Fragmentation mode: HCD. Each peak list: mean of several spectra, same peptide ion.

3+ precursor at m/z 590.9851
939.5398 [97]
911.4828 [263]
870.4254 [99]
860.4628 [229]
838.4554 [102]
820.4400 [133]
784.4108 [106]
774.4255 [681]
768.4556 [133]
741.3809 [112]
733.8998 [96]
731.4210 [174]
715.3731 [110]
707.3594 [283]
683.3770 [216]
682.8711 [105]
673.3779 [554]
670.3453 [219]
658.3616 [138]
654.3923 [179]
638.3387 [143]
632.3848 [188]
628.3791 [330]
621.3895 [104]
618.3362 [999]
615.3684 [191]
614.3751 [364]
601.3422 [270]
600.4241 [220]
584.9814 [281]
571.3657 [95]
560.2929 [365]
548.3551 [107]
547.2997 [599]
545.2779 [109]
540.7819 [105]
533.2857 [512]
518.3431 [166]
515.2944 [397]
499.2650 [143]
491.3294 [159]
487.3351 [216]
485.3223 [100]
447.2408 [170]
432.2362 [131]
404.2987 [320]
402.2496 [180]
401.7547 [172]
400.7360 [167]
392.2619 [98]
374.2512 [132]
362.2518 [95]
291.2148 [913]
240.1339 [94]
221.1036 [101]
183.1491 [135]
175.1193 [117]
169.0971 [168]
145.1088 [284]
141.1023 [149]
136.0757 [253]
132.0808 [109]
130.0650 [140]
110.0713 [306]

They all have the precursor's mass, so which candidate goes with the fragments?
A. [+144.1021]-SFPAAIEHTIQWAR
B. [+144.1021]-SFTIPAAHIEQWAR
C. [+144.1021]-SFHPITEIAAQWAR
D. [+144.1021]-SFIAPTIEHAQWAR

Answer: A
Matched ions (b and y): 11 for A, 4 for B, 4 for C and 4 for D.

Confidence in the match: high
Fragment assignments:
- immonium H, 110.0713
- whole tag, 145.1088
- y1, 175.1193
- int PAA, 240.1339
- y3, 432.2362
- y7-H2O 2+, 447.2408
- b8 2+, 499.2650
- b9-H2O 2+, 540.7819
- b4, 547.2997
- y4, 560.2929
- precursor-H2O 3+, 584.9814
- b5, 618.3362
- y5, 673.3779
- b6, 731.4210
- y6, 774.4255
- b7, 860.4628
- y7, 911.4828